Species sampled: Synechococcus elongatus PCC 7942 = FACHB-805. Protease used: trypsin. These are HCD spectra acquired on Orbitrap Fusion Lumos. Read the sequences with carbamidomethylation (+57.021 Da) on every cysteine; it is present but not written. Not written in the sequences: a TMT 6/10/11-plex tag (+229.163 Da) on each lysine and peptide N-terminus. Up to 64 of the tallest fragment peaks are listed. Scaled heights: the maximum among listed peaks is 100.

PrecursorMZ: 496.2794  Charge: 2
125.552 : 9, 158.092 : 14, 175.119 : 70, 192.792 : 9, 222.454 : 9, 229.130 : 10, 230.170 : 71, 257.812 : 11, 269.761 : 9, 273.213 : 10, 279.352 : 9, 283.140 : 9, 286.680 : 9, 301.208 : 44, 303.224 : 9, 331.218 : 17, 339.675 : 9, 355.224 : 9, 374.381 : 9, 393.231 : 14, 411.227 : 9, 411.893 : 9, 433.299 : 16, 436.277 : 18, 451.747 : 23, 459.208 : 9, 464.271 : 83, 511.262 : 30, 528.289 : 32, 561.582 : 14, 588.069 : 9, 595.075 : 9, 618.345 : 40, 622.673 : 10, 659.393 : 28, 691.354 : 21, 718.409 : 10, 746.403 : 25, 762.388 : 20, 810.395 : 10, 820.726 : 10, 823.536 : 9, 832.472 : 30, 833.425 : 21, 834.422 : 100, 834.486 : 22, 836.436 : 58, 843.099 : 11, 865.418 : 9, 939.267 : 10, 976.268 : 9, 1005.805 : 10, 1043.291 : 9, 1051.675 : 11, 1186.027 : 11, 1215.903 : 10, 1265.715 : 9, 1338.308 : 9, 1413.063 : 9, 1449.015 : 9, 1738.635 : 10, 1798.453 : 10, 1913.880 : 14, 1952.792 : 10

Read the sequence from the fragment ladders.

The neutral mass is 990.544 Da for the 2+ precursor at m/z 496.2794.

y-ion ladder, read starting at the C-terminus, from H2O plus a proton (19.018):
y1 175.119: +156.101 = R
y ion 528.289: +353.170 = a stretch that the mass alone does not identify
y ion 691.354: +163.065 = Y
Gap between the last y ion and the whole peptide (MH+): 300.20 = A with the terminal +229.16

From a start of one proton (1.007), the b ions read from the N-terminal end:
b1 301.208: +300.201 = A with the terminal +229.16
b2 464.271: +163.063 = Y
b4 618.345: +154.074 = a gap that fits G + P (order open)
b5 746.403: +128.058 = Q
Gap between the last b ion and the whole peptide (MH+, less water): 227.14 = a gap that fits A + R, or L/I + N, or Q + V (order open)

Joining the ladders at b 746.403 and y 175.119: 71.04 = A

These singly charged ions give only part of the sequence: AY[154.074 Da]QAR.

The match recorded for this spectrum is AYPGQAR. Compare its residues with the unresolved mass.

The gap of 154.074 is PG, calculated 154.074.
Peptide mass: 990.545 Da (calculated).

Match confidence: almost certain
Matched peaks: {"175.119": "y1+", "528.289": "y5+", "691.354": "y6+", "301.208": "b1+", "464.271": "b2+", "618.345": "b4+", "746.403": "b5+", "158.092": "y1-NH3+", "229.130": "y2-NH3+", "511.262": "y5-NH3+", "273.213": "a1+", "436.277": "a2+", "718.409": "a5+", "283.140": "internal PGQ", "230.170": "tag ion"}